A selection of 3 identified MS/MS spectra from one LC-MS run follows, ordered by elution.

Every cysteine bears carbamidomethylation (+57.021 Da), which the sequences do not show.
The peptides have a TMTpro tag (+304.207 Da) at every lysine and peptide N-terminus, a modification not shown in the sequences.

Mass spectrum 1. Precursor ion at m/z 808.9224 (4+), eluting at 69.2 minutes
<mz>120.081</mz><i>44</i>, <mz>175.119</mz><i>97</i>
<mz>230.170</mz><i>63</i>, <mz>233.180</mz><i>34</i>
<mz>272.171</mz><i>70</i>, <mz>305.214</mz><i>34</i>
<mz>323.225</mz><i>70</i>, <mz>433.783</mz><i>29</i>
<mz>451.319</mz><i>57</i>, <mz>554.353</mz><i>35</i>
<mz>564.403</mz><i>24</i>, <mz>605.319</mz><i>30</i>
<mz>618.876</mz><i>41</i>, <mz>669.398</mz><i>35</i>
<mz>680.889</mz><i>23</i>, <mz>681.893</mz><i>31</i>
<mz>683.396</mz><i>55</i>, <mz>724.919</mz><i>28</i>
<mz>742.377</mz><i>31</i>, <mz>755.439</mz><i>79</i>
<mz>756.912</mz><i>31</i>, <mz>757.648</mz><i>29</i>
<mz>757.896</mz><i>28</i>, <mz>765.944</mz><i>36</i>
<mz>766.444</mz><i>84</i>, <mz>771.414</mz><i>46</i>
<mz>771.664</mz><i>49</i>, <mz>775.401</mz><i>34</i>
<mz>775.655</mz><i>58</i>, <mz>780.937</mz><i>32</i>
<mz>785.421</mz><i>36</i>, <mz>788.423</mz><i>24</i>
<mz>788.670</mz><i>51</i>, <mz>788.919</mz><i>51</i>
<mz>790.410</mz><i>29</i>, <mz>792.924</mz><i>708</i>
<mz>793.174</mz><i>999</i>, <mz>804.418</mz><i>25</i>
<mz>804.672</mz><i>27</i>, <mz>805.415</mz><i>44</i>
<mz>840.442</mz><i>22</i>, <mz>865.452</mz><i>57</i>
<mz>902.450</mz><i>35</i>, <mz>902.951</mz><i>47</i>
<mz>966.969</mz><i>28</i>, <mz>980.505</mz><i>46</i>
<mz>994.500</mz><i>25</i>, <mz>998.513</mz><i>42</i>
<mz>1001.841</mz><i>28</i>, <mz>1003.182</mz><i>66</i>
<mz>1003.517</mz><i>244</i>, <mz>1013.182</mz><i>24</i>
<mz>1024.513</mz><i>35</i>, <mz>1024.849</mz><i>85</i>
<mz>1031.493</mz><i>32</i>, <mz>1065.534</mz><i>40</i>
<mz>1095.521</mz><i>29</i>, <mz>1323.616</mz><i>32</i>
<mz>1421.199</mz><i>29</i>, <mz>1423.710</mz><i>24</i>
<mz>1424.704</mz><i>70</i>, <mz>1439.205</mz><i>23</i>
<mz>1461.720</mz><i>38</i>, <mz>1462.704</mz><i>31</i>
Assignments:
* 175.12 = y1
* 865.45 = y7
* 994.50 = y8
* 1065.53 = y9
* 1323.62 = y11
* 433.78 = b2++
* 554.35 = b4++
* 618.88 = b5++
* 683.40 = b6++
* 756.91 = b7++
* 792.92 = precursor-CH4SO++++
* 804.42 = precursor-H2O++++
* 804.67 = precursor-NH3++++
* 120.08 = imm F
* 305.21 = cleaved tag
* 793.17 = precursor-CH4SO++++ isotope
Best hit: EKLQEEM[+15.9949]LQREEAENTLQSFR
How sure: probable
Next best: none close
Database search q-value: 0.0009

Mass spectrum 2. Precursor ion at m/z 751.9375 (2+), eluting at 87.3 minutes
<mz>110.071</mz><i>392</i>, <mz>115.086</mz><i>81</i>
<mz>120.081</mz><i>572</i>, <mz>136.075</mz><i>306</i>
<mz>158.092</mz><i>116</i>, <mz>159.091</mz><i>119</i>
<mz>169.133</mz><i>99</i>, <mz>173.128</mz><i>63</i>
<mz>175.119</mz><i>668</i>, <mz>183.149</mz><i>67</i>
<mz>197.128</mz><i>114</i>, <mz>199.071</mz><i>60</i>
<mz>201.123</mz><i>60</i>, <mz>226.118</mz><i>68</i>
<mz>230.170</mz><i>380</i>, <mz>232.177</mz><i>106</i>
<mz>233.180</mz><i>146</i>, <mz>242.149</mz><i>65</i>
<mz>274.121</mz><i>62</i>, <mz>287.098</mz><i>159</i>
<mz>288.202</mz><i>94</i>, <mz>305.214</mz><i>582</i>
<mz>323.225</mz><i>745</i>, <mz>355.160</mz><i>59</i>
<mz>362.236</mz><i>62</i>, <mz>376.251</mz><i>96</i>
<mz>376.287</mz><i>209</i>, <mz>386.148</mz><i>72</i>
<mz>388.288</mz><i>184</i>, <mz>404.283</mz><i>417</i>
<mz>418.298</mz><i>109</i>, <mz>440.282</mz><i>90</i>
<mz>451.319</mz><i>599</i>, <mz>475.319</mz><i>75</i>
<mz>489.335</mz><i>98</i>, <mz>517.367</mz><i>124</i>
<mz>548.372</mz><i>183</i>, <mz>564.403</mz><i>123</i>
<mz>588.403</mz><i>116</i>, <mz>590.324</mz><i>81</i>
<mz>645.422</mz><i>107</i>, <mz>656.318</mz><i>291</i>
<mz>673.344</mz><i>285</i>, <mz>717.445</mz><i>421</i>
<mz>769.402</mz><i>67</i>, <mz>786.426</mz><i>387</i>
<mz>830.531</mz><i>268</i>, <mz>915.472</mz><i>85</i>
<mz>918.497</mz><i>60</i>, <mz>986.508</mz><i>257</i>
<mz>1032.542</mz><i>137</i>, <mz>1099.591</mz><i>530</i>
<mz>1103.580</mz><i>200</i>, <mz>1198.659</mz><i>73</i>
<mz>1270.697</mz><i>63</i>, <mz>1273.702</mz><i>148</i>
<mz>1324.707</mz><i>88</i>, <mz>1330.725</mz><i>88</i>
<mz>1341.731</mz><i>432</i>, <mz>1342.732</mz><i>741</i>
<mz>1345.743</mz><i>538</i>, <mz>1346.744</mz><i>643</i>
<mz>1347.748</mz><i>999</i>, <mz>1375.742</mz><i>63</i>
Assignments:
* 175.12 = y1
* 288.20 = y2
* 673.34 = y5
* 786.43 = y6
* 915.47 = y7
* 986.51 = y8
* 1099.59 = y9
* 404.28 = b1
* 517.37 = b2
* 588.40 = b3
* 717.45 = b4
* 830.53 = b5
* 158.09 = y1-NH3
* 656.32 = y5-NH3
* 769.40 = y6-NH3
* 376.29 = a1
* 386.15 = internal-PQC
* 305.21 = cleaved tag
Best hit: VLAELPQCLR
How sure: confident
Next best: none close
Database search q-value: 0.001

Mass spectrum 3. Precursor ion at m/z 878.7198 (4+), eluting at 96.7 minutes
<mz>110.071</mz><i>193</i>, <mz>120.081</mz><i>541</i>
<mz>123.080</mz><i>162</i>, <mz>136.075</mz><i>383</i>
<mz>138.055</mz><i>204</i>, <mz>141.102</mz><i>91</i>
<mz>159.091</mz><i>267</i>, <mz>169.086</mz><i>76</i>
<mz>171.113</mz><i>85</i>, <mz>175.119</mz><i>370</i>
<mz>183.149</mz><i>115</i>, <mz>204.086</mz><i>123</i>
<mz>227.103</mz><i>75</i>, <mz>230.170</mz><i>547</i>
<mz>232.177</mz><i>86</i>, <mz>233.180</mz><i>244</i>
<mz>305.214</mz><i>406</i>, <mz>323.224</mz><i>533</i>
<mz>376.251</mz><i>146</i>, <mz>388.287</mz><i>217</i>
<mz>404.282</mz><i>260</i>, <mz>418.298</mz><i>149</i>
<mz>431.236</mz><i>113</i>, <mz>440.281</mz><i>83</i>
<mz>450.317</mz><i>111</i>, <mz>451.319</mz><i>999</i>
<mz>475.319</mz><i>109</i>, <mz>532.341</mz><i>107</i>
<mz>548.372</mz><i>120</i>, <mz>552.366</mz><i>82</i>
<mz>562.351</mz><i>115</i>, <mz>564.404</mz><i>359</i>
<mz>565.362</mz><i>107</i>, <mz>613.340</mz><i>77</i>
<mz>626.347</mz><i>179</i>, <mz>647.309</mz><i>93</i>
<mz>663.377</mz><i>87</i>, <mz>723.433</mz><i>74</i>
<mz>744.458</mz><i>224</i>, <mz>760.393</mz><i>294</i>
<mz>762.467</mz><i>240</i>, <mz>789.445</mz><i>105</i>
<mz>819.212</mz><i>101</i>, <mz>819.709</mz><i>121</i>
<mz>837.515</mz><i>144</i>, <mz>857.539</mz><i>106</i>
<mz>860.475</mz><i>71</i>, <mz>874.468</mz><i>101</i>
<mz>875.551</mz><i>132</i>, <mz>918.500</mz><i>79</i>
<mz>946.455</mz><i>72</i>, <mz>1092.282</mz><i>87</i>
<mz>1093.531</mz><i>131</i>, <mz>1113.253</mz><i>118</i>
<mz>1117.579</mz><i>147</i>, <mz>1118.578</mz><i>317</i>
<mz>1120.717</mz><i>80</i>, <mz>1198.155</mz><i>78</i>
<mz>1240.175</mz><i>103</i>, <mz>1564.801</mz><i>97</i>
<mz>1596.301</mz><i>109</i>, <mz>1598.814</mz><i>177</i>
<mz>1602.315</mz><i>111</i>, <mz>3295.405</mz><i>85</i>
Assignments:
* 175.12 = y1
* 431.24 = y4
* 647.31 = y6
* 760.39 = y7
* 946.46 = y9
* 1093.53 = y10
* 532.34 = b2
* 789.45 = b4
* 860.48 = b5
* 1113.25 = b21+++
* 874.47 = precursor-NH3++++
* 120.08 = imm F
* 136.08 = imm Y
* 159.09 = imm W
* 305.21 = cleaved tag
Best hit: NLQEAEEWYKSKFADLSEAANR
How sure: probable
Next best: none close
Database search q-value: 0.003

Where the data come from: The sample analysed here came from Homo sapiens. Protease for the digest: trypsin. MS/MS on Orbitrap Exploris 480, fragmentation by HCD.